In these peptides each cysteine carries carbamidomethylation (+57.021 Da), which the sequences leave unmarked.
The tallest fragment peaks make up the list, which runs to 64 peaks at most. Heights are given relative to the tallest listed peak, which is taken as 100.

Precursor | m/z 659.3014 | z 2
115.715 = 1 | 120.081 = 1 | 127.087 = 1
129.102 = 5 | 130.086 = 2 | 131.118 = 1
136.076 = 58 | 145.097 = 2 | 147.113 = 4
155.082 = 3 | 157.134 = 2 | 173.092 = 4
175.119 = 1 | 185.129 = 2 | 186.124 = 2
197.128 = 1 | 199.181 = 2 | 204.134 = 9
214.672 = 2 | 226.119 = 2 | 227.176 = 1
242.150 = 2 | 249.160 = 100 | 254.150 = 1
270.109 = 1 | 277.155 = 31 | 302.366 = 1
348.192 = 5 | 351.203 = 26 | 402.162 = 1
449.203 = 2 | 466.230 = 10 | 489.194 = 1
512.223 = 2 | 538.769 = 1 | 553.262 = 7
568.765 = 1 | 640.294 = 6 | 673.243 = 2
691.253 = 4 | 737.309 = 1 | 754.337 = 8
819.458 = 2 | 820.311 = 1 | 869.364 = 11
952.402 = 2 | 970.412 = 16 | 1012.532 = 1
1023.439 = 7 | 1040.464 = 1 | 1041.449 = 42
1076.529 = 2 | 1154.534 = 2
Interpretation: YIATDNSSN[Deamidated]FGK
Reliability: 50%
Alternative assignments: YLATDNSSN[Deamidated]FGK, 50%
Leucine and isoleucine cannot be told apart here.
What each peak is (first sequence): 120.08: imm F, 129.10: y1-H2O, 130.09: y1-NH3, 136.08: imm Y, 145.10: internal AT-CO, 147.11: y1, 155.08: internal AT-H2O, 157.13: internal IA-CO, 173.09: internal AT, 185.13: internal IA, 186.12: y2-H2O, 204.13: y2, 249.16: a2, 277.16: b2, 348.19: b3, 351.20: y3, 402.16: internal ATDN, 449.20: y4-NH3, 466.23: y4, 512.22: y10-H2O 2+, 553.26: y5, 568.77: y11-H2O 2+, 640.29: y6, 737.31: y7-NH3, 754.34: y7, 869.36: y8, 952.40: y9-H2O, 970.41: y9, 1023.44: y10-H2O, 1041.45: y10, 1154.53: y11

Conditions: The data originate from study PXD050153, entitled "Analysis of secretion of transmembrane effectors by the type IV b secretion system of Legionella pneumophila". The origin of the sample is Legionella pneumophila. Peptides were generated by digestion with trypsin. Measured on Q Exactive (HCD).